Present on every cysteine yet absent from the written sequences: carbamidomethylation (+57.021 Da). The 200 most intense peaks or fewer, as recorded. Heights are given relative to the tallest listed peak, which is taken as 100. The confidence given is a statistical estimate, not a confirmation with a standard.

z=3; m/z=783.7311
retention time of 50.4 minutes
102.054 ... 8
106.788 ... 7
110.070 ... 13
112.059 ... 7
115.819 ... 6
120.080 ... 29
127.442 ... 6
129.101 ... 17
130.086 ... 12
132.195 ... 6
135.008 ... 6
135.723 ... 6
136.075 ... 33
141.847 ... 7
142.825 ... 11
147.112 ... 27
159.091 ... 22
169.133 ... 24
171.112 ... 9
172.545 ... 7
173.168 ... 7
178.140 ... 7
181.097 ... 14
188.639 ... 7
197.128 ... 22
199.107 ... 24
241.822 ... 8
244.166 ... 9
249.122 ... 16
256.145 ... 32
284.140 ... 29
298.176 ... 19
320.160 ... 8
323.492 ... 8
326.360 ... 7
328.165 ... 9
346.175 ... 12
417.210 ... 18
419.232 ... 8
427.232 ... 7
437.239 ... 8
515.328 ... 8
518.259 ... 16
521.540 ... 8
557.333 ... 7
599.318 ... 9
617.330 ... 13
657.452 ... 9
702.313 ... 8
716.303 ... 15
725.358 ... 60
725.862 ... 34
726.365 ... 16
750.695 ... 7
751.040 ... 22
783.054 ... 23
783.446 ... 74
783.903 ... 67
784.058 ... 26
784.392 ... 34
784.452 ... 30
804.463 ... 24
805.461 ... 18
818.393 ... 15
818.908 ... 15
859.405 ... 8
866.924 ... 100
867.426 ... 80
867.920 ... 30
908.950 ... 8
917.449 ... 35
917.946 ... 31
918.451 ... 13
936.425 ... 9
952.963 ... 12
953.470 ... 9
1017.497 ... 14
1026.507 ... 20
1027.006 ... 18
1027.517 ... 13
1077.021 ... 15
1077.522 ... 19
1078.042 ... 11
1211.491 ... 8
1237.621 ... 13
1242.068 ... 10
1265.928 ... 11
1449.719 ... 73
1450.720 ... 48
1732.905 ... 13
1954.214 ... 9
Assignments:
- y(1) +K, 147.112
- y(11), 1237.621
- y(13) +PD, 1449.719
- y(13)²⁺, 725.358
- y(14)²⁺ +W, 818.393
- y(15)²⁺ +P, 866.924
- y(16)²⁺ +T, 917.449
- y(17)²⁺ +A, 952.963
- y(18)²⁺ +F, 1026.507
- y(19)²⁺ +T, 1077.021
- b(2) +VP, 197.128
- b(3) +T, 298.176
- b(6) +FAT, 617.330
- y(1)-H2O, 129.101
- y(1)-NH3, 130.086
- y(18)-H2O²⁺, 1017.497
- b(4)-H2O, 427.232
- b(6)-H2O, 599.318
- a(2), 169.133
- internal PT-CO, 171.112
- internal PT-H2O, 181.097
- internal PT, 199.107
- internal TF, 249.122
- internal PW-CO, 256.145
- internal PW, 284.140
- internal TFA, 320.160
- internal PTF-H2O, 328.165
- internal PTF, 346.175
- internal PTFA, 417.210
- internal PTFAT, 518.259
- immonium E, 102.054
- immonium F, 120.080
- immonium Y, 136.075
- immonium W, 159.091
- y(13)²⁺ iso1, 725.862
- y(13)²⁺ iso2, 726.365
- y(15)²⁺ iso1, 867.426
- y(15)²⁺ iso2, 867.920
- y(16)²⁺ iso1, 917.946
- y(16)²⁺ iso2, 918.451
- y(17)²⁺ iso1, 953.470
- y(18)²⁺ iso1, 1027.006
- y(18)²⁺ iso2, 1027.517
- y(19)²⁺ iso1, 1077.522
- y(13) iso1, 1450.720
Candidate sequences:
1. VPTFATPWPDFVPRAGGENYK, 90%
Elemental formula: C111H157N27O30
Share of listed intensity explained: 63%
Protein: Thyroglobulin (TG, P01266)
Neutral mass: 2348.171 Da
Order not shown by the fragments: V1-P2, P9-D10, F11-Y20

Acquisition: The origin of the sample is Homo sapiens. Proteins were subjected to digestion with trypsin. Precursors were fragmented using HCD.